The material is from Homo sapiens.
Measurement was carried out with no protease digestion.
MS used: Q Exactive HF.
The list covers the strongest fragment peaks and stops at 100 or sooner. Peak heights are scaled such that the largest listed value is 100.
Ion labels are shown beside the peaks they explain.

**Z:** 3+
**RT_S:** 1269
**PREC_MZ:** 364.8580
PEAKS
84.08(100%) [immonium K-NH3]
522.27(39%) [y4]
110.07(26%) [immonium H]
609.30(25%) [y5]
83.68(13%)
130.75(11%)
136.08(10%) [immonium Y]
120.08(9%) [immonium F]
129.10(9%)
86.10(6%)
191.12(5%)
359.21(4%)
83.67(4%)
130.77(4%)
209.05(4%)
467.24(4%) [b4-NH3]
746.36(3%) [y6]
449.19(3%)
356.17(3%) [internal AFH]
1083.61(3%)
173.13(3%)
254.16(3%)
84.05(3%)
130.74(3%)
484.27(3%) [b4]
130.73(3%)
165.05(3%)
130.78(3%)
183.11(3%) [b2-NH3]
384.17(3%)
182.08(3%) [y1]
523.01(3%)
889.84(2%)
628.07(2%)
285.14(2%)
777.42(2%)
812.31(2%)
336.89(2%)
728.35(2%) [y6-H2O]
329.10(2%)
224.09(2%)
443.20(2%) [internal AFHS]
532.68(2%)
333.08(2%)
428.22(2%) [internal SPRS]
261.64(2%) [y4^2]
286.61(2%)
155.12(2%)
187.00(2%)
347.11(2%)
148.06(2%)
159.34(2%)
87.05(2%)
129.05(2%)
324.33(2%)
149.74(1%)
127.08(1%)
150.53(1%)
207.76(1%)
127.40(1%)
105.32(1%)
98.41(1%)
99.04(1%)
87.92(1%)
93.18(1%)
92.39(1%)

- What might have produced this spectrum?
  KAFHSPRSY, 99%

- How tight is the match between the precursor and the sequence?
  With a calculated m/z of 364.8577, the error comes to +0.9 ppm.

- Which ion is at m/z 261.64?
  The ion at m/z 261.64 is y4^2, corresponding to the last 4 residues (PRSY), charge 2+.

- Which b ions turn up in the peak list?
  b4.

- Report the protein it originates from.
  Zinc finger protein 440 (ZNF440, Q8IYI8), residues 263 to 271.